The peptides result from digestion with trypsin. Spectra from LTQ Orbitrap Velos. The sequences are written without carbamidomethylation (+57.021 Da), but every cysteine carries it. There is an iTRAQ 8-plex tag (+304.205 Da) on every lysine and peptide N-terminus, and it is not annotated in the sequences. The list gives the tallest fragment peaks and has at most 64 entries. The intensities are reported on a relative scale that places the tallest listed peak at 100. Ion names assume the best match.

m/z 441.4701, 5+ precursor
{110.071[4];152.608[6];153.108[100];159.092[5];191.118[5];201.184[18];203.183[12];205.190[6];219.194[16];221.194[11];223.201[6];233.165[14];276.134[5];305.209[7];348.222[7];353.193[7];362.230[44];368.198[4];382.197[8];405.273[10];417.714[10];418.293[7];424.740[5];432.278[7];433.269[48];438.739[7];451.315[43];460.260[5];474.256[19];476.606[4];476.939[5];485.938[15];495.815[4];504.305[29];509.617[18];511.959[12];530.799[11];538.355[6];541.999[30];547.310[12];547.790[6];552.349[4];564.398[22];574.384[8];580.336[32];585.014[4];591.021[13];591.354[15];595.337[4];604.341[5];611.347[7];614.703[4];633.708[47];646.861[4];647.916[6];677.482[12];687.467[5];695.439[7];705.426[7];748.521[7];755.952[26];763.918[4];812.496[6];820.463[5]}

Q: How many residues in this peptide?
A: Residues: 15.

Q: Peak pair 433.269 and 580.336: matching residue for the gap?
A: Measured gap 147.067 versus residue mass 147.068: a match to phenylalanine (F).

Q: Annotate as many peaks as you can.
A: b2 = 433.27 | b1 = 362.23 | y1 = 451.32 | b3 = 580.34 | y12+++ = 542.00 | y11+++ = 504.31 | y11++ = 755.95 | y2 = 564.40 | b12+++ = 509.62 | b11+++ = 485.94 | y13+++ 13C = 591.35 | y13+++ = 591.02 | y3 = 677.48 | b13+++ = 547.31 | a2 = 405.27 | y9+++ = 432.28 | b9++ = 611.35 | intact tag = 305.21 | y4 = 748.52 | y10++ = 705.43 | y9++ = 647.92 | y12++ = 812.50 | b13++ = 820.46 | b14+++ = 585.01 | a3 = 552.35 | immonium H = 110.07 | b12++ = 763.92 | y14+++ = 614.70

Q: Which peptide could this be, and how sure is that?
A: GAFITDGRVPHALIK
P(correct): 99%
Competing matches: n/a

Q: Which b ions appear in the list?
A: b1, b2, b3, b9, b11, b12, b13 and b14.